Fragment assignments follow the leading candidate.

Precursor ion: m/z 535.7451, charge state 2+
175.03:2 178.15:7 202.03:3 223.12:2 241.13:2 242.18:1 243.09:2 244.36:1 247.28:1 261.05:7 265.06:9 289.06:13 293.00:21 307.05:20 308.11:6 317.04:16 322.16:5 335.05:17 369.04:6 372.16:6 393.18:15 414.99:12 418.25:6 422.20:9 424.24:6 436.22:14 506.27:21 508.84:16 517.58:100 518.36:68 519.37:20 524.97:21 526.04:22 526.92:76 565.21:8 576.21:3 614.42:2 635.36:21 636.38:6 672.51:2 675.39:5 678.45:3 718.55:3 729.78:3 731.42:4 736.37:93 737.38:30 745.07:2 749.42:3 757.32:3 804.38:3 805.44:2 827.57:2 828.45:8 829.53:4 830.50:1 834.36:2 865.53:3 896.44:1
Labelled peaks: 736.37 y6, 526.92 precursor-H2O++, 737.38 y6 13C, 635.36 y5, 506.27 y4, 307.05 a2, 335.05 b2, 317.04 b2-H2O, 393.18 y3, 436.22 b3, 565.21 b4, 178.15 a1, 418.25 b3-H2O, 636.38 y5 13C, 322.16 y2, 731.42 b6-H2O, 865.53 y7, 749.42 b6, 678.45 b5, 896.44 b7
Best candidate: (ac)-YETELAM(ox)R [probable, 85%]
Modifications: acetylation on the N-terminus and oxidation on M7 | Error: +0.6 ppm | Bond coverage: 7 of 7 | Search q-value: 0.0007 | Organism: Homo sapiens | Order not shown by the fragments: none

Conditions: Biological source: Homo sapiens. Conditions of this sample: strain: MCF-7; material: cells; extract: immunoprecipitate, in-gel trypsin digest. The peptides come from proteins digested with trypsin. Expect fragment mass errors of up to 0.5 m/z.